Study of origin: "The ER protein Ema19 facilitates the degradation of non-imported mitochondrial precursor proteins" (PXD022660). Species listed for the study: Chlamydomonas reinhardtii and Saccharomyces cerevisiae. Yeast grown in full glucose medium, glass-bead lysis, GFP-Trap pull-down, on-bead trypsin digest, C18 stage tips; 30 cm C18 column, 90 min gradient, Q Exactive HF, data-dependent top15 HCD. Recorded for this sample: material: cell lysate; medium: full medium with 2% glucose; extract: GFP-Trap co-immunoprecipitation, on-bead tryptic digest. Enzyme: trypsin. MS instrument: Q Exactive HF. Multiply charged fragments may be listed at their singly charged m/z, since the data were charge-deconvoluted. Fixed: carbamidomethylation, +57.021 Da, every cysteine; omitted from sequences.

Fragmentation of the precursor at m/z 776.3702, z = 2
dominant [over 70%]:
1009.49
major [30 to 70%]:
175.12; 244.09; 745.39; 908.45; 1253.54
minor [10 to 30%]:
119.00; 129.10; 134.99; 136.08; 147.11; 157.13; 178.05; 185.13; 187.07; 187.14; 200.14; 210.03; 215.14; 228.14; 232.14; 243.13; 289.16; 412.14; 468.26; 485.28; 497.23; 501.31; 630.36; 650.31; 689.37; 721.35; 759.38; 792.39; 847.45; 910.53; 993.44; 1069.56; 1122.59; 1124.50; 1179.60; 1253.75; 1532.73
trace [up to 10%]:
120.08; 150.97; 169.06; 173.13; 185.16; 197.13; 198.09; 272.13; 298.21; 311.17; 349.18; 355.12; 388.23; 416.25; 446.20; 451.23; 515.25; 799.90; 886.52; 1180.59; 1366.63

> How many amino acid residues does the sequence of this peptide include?
Residue count: 14.

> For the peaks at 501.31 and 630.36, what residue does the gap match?
A residue mass of 129.04, that of glutamate (E), matches the observed gap of 129.05.

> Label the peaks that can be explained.
y1+ +R: 175.12
y2+ +N: 289.16
y3+ +V: 388.23
y4+ +L: 501.31
y5+ +E: 630.36
y6+ +D: 745.39
y7+ +Y: 908.45
y8+ +T: 1009.49
y9+ +I: 1122.59
y10+ +G: 1179.60
b2+ +EG: 187.07
b3+ +G: 244.09
y2-NH3+: 272.13
b2-H2O+: 169.06
b4-H2O+: 355.12
b5-H2O+: 412.14
imm. Y: 136.08

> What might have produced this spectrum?
EGGEGITYDELVNR (secure)

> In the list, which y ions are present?
y1, y2, y3, y4, y5, y6, y7, y8, y9 and y10.

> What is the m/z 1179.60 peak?
mz=1179.60; ion=y10+; description=the last 10 residues (GITYDELVNR), charge 1+

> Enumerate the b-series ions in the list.
b2 and b3.

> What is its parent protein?
Transcription elongation factor SPT5 (SPT5, P27692, Saccharomyces cerevisiae), residues 851 to 864.